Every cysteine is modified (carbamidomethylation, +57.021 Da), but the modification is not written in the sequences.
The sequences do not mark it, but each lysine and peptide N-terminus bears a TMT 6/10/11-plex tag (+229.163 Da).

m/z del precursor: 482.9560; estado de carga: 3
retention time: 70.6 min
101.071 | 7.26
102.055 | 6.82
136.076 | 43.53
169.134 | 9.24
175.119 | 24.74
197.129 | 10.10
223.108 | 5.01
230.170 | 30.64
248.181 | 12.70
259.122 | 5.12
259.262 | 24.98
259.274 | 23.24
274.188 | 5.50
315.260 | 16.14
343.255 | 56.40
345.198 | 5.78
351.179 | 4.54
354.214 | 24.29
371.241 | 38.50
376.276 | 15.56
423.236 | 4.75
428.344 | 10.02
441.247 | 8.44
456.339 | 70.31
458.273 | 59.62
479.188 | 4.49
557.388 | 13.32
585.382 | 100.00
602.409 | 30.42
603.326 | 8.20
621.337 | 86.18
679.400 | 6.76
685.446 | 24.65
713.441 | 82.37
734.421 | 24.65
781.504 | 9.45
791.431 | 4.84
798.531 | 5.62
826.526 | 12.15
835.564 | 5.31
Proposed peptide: LIEQLYSPVR
Certainty: firm
Calculated mass: 1445.8445 Da; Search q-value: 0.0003; Protein: Malonyl CoA-acyl carrier protein transacylase (fabD, P71019); Protein positions: 247-256; Measured neutral mass: 1445.846 Da; Residues the ladder does not order: none
Annotation: 585.382 b3, 621.337 y5, 713.441 b4, 456.339 b2, 458.273 y4, 343.255 b1, 136.076 immonium Y, 371.241 y3, 230.170 whole tag, 175.119 y1, 685.446 a4, 734.421 y6, 354.214 y3-NH3, 315.260 a1, 557.388 a3, 826.526 b5, 197.129 int. PV, 428.344 a2, 169.134 int. PV-CO, 441.247 y4-NH3, 603.326 y5-H2O, 101.071 immonium Q, 102.055 immonium E, 798.531 a5, 274.188 y2

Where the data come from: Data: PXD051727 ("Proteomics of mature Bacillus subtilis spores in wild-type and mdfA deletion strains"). The sample was prepared from Bacillus subtilis PY79. Recorded for this sample: strain: PY79; material: mature spores; extract: high pH reversed-phase peptide fraction; fraction: 5. Digestion of the proteins employed trypsin. The measurements were made on Orbitrap Fusion.